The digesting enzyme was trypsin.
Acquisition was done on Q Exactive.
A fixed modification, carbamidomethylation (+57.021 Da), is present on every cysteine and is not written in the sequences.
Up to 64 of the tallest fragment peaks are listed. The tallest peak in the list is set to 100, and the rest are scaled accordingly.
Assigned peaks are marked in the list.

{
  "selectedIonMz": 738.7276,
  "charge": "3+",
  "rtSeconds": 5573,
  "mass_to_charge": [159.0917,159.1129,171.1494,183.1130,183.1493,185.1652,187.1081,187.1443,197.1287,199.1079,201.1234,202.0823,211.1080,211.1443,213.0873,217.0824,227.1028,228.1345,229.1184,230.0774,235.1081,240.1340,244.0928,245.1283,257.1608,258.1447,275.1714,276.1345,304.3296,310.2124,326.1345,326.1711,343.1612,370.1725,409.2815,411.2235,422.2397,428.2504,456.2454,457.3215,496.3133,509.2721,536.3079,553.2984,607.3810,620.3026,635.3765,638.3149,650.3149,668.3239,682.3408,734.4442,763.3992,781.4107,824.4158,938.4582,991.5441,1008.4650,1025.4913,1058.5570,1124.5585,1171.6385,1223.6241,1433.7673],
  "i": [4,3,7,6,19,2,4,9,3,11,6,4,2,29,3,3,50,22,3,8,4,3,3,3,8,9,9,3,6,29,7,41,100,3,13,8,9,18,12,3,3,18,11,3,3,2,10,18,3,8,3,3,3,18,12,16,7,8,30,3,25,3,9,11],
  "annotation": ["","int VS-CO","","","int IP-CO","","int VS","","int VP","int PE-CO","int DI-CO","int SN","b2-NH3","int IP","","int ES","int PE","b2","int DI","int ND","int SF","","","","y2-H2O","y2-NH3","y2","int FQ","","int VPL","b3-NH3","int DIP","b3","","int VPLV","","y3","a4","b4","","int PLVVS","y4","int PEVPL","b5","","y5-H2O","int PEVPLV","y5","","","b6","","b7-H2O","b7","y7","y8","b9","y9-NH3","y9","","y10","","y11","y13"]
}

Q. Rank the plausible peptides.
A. INDIPEVPLVVSNSVESFQK
Confidence: 99%